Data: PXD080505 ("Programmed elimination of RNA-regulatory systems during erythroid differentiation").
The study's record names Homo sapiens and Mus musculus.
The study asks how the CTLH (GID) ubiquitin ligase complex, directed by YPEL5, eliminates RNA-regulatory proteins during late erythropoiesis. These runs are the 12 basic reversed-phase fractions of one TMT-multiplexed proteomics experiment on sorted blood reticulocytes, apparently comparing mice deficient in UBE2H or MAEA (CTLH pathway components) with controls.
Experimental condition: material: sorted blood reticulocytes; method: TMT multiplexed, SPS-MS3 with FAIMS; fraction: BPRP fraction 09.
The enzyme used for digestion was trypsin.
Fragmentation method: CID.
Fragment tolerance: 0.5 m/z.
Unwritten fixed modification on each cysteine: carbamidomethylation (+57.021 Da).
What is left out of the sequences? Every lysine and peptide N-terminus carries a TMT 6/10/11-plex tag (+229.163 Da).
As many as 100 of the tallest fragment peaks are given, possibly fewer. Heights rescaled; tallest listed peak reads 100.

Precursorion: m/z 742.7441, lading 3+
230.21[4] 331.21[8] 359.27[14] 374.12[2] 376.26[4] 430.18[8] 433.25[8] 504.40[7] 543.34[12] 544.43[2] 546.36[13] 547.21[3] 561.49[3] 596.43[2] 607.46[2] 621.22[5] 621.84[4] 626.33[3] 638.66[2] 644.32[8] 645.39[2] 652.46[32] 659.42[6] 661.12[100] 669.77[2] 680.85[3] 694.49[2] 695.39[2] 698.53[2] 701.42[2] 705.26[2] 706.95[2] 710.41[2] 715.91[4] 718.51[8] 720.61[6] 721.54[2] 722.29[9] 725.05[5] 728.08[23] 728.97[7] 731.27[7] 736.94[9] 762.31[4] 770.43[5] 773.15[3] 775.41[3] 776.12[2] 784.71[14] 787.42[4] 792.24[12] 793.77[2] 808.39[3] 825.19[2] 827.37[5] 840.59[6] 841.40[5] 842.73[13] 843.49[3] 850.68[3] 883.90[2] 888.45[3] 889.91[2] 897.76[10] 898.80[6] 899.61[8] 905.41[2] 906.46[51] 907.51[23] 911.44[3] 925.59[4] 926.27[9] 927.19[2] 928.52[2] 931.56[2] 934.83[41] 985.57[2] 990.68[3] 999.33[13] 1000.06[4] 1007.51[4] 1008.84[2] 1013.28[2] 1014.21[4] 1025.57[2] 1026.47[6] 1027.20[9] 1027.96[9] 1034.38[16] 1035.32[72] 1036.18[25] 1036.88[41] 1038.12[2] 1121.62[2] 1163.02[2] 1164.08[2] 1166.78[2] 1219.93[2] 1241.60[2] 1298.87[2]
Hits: no peptide assigned
Neutral mass: 2225.210 Da